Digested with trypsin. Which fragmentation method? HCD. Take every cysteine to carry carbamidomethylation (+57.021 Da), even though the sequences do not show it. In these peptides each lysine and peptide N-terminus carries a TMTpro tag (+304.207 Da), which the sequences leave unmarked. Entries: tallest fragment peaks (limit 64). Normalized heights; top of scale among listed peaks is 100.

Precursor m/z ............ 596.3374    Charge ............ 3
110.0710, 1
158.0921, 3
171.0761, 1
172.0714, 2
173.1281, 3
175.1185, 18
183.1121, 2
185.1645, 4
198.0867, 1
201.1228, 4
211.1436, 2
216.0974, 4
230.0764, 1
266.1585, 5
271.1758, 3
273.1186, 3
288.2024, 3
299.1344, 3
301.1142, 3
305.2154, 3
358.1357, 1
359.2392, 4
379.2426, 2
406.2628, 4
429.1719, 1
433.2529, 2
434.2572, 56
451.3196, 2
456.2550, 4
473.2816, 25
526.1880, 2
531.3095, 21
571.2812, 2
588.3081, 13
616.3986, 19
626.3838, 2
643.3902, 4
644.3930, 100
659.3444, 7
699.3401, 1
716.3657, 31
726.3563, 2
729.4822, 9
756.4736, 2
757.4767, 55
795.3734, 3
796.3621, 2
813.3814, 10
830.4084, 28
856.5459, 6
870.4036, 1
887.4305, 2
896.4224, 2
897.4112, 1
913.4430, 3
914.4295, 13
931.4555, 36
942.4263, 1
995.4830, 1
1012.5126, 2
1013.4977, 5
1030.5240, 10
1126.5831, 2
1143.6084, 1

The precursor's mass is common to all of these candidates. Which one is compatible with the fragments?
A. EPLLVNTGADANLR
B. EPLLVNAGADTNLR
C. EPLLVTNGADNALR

C: EPLLVTNGADNALR. The b and y ion matches total 14 for A, 10 for B and 16 for C.

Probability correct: 99%
Fragment annotation: 175.12 is y1; 288.20 is y2; 359.24 is y3; 473.28 is y4; 588.31 is y5; 659.34 is y6; 716.37 is y7; 830.41 is y8; 931.46 is y9; 1030.52 is y10; 1143.61 is y11; 434.26 is b1; 531.31 is b2; 644.39 is b3; 757.48 is b4; 856.55 is b5; 158.09 is y1-NH3; 271.18 is y2-NH3; 456.26 is y4-NH3; 571.28 is y5-NH3; 699.34 is y7-NH3; 813.38 is y8-NH3; 913.44 is y9-H2O; 914.43 is y9-NH3; 1012.51 is y10-H2O; 1013.50 is y10-NH3; 1126.58 is y11-NH3; 626.38 is b3-H2O; 406.26 is a1; 616.40 is a3; 729.48 is a4; 172.07 is int(NG); 173.13 is int(VT-CO); 183.11 is int(VT-H2O); 198.09 is int(TN-H2O); 201.12 is int(VT); 211.14 is int(PL); 216.10 is int(TN); 230.08 is int(DN); 273.12 is int(TNG); 301.11 is int(ADN); 358.14 is int(NGAD); 305.22 is whole tag